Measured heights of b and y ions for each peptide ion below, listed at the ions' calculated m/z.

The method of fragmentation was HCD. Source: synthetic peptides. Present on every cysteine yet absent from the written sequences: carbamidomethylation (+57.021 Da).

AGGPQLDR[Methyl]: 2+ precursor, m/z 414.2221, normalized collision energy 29
129.066	9	b2
186.087	5	b3
189.135	12	y1
283.140	4	b4
304.162	18	y2
321.682	100	y5(2+)
350.193	23	y6(2+)
378.704	6	y7(2+)
417.246	47	y3
545.304	38	y4
642.357	18	y5
699.378	13	y6
756.400	11	y7

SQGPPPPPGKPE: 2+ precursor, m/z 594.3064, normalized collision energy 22
216.098	44	b2
245.113	62	y2
273.119	16	b3
361.198	2	y7(2+)
370.172	7	b4
373.208	2	y3
409.724	12	y8(2+)
430.230	2	y4
458.250	85	y9(2+)
467.225	13	b5
472.253	2	b10(2+)
486.761	100	y10(2+)
520.780	3	b11(2+)
527.282	9	y5
550.790	3	y11(2+)
564.278	6	b6
624.335	14	y6
661.330	4	b7
721.388	25	y7
758.383	1	b8
815.405	2	b9
818.441	40	y8
915.493	16	y9
943.500	50	b10
972.515	59	y10

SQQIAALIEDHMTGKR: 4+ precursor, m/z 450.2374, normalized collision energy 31
175.119	28	y1
216.098	19	b2
303.214	1	y2
344.156	34	b3
360.235	8	y3
362.850	2	y9(3+)
365.195	41	y6(2+)
400.545	2	y10(3+)
422.708	20	y7(2+)
424.224	7	y11(3+)
457.241	23	b4
461.283	27	y4
487.230	55	y8(2+)
528.278	15	b5
543.772	100	y9(2+)
592.324	39	y5
599.315	22	b6
600.314	33	y10(2+)
635.832	29	y11(2+)
671.351	16	y12(2+)
712.399	2	b7
729.382	23	y6
844.409	18	y7
973.452	21	y8
1086.536	3	y9

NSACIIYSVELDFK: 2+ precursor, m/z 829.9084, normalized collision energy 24
147.113	3	y1
202.082	35	b2
273.119	26	b3
294.181	6	y2
409.208	13	y3
433.150	35	b4
522.292	11	y4
546.234	29	b5
651.335	12	y5
659.318	18	b6
750.403	21	y6
837.435	49	y7
1000.499	99	y8
1113.583	100	y9
1226.667	46	y10
1386.697	36	y11
1457.734	6	y12

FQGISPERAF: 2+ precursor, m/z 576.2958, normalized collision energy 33
166.086	42	y1
237.123	2	y2
276.134	32	b2
310.164	3	y5(2+)
333.156	32	b3
353.680	3	y6(2+)
393.224	6	y3
493.756	10	b9(2+)
502.762	2	y9(2+)
522.267	4	y4
619.320	33	y5
706.352	63	y6
819.436	11	y7
876.457	100	y8

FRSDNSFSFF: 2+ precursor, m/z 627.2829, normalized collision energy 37
166.086	100	y1
304.177	12	b2
313.155	65	y2
354.159	6	b6(2+)
391.209	5	b3
471.209	3	b8(2+)
506.236	56	b4
620.279	35	b5
707.311	86	b6
854.379	50	b7
941.411	88	b8
1088.480	15	b9